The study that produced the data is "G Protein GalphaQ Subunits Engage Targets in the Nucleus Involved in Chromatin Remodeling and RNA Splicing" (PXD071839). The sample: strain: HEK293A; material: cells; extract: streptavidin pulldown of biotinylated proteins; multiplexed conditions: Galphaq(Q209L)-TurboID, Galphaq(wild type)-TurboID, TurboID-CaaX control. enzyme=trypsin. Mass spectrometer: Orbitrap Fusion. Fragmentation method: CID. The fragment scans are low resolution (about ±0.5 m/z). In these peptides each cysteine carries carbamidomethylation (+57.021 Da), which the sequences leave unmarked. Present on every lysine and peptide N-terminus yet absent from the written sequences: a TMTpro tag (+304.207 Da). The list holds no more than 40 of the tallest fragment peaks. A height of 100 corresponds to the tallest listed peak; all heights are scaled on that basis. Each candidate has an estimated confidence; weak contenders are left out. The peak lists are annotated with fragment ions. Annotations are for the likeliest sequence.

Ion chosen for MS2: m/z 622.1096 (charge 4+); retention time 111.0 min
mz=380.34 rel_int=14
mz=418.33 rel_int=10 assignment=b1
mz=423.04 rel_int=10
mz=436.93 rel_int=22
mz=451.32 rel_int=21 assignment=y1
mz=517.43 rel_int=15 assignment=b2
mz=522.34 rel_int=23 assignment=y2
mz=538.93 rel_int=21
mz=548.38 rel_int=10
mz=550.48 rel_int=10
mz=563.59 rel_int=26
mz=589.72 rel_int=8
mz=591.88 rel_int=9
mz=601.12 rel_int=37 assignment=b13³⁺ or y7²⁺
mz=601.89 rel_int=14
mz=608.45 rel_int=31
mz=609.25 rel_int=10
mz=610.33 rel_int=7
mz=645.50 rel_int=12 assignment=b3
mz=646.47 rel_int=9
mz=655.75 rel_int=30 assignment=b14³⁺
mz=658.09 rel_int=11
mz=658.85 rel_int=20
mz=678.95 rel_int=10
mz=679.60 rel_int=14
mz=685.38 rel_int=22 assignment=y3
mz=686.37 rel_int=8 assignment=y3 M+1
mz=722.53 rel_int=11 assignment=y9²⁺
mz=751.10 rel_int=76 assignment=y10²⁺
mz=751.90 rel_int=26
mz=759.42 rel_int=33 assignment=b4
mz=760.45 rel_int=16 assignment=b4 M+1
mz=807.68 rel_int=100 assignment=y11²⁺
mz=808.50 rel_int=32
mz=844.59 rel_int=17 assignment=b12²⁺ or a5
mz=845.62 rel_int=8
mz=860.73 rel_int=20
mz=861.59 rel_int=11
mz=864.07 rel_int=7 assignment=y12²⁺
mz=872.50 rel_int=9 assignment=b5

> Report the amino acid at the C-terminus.
Lysine, K.

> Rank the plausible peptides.
IVQNILGNEHQHLYAK 0.99